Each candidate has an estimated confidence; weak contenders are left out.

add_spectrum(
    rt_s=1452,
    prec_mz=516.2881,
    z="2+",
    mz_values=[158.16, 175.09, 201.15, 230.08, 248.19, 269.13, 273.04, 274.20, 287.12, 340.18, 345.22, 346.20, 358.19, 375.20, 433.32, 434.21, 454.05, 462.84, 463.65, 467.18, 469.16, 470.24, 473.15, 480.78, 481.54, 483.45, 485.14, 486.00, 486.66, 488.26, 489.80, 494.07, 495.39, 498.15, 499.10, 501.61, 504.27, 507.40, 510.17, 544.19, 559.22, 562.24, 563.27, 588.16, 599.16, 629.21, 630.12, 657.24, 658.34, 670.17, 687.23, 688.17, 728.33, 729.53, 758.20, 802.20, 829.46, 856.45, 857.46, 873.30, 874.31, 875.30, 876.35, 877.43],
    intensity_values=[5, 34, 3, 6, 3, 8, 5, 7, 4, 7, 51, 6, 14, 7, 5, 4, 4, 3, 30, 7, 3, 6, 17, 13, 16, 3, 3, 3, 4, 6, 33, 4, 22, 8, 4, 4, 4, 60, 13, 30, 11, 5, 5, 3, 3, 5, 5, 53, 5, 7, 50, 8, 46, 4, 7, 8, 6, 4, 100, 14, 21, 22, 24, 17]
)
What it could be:
  (+229.16)-DQAIAER: secure
Mods: a TMT 6/10/11-plex tag on the N-terminus | Calculated monoisotopic mass: 1030.5610 Da | Mass error: +0.6 ppm | Bonds covered: 6 of 6 | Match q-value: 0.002 | Protein match: Abscission/NoCut checkpoint regulator (Zfyve19, Q9DAZ9) | Species: Mus musculus | Neutral mass: 1030.562 Da | Residues the ladder does not order: none
Interpreted peaks:
* 175.09 = y1
* 287.12 = y2-NH3
* 345.22 = b1
* 375.20 = y3
* 470.24 = y4-H2O
* 473.15 = b2
* 488.26 = y4
* 507.40 = precursor-H2O++
* 544.19 = b3
* 559.22 = y5
* 657.24 = b4
* 658.34 = b4 M+1
* 687.23 = y6
* 688.17 = y6 M+1
* 728.33 = b5
* 729.53 = b5 M+1
* 857.46 = b6

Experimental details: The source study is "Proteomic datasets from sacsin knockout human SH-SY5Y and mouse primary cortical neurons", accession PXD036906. Source species: Mus musculus. Proteins were subjected to digestion with trypsin. Spectra were acquired by CID fragmentation. Fragment m/z values are accurate only to about 0.5.